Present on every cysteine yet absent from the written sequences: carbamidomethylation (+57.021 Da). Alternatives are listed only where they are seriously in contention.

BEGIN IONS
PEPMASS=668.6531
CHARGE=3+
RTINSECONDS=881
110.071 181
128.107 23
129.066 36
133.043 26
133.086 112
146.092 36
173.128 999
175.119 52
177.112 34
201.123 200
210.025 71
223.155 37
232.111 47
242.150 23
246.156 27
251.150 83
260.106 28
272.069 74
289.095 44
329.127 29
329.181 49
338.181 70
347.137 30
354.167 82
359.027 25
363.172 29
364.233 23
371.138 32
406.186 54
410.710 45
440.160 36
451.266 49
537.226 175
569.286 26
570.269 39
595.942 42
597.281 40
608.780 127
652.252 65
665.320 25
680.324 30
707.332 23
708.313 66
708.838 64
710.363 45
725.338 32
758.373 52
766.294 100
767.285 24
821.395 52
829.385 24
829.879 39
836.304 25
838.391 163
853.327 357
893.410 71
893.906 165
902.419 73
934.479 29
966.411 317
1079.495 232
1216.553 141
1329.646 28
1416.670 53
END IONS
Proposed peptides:
  SLQCVSLHLLSNDMCAR, 0.99
Formula: C81H138N26O27S3 | Calculated mass: 2002.9387 Da | Share of listed intensity explained: 81% | Bond coverage: 15 of 16 | Protein match: Kallikrein-2 (KLK2, P20151) | Species: Homo sapiens | Precursor neutral mass: 2002.937 Da | Residues whose order the peaks leave open: S1-L2
Matched peaks: 173.128 a2, 853.327 y7, 966.411 y8, 1079.495 y9, 201.123 b2, 110.071 Imm-H, 537.226 y4, 893.906 y15-NH3++, 838.391 y14++, 1216.553 y10, 608.780 y10++, 766.294 y6, 251.150 int(LH), 902.419 y15++, 893.410 y15-H2O++, 338.181 int(SLH), 652.252 y5, 708.838 y12++, 406.186 y3, 1416.670 y12, 175.119 y1, 758.373 y13++, 329.181 b3, 451.266 int(SLHL), 232.111 int(CV-CO), 289.095 int(QC), 829.879 y14-NH3++, 570.269 b5-H2O, 223.155 int(LH-CO), 347.137 int(CVS), 329.127 int(CVS-H2O), 260.106 int(CV), 1329.646 y11, 246.156 y2, 133.043 Imm-C(cam), 836.304 y7-NH3, 665.320 y11++, 829.385 y14-H2O++, 364.233 int(LHL), 242.150 int(LQ)

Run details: Material from Homo sapiens was analysed. Development of a multiplex selected reaction monitoring assay for 15 human tissue kallikreins using synthetic heavy-labeled peptides. Performance was tested on several mass spectrometers and on seminal plasma, sweat and cervico-vaginal fluid. Proteins were proteolysed with trypsin. Precursor fragmentation: HCD.